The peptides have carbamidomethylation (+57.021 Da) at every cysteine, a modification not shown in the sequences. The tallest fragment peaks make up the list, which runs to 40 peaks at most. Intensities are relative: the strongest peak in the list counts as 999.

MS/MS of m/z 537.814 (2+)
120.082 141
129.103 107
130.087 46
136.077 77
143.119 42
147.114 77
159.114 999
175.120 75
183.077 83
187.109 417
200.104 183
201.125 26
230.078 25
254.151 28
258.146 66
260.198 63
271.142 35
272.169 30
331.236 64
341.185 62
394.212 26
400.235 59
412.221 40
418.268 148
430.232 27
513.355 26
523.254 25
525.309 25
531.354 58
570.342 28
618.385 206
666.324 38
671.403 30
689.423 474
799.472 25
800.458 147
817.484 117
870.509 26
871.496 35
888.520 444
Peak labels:
147.114 y1 +K
260.198 y2 +L
331.236 y3 +A
418.268 y4 +S
531.354 y5 +L
618.385 y6 +S
689.423 y7 +A
817.484 y8 +Q
888.520 y9 +A
187.109 b2 +SV
258.146 b3 +A
129.103 y1-18
130.087 y1-17
799.472 y8-18
800.458 y8-17
400.235 y8-18^2
870.509 y9-18
871.496 y9-17
159.114 a2
200.104 internal-AQ
201.125 internal-SL
271.142 internal-AQA
Candidate: SVAQASLSALK (prob. 99%)
Molecular formula: C46H83N13O16
Calculated mass: 1073.6081 Da
Share of listed intensity explained: 82%
Bonds covered: 9 of 10
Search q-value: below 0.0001
Stretches of unproven order: S1-V2

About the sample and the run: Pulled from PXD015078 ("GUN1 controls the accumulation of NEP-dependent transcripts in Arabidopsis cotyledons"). Source species: Arabidopsis thaliana. Sample details: strain: Col-0; genotype: wild type; material: seedlings (cotyledons); treatment: none (no lincomycin); time: 6 days after sowing; extract: soluble protein fraction. Digestion of the proteins employed trypsin. Source instrument: Q Exactive.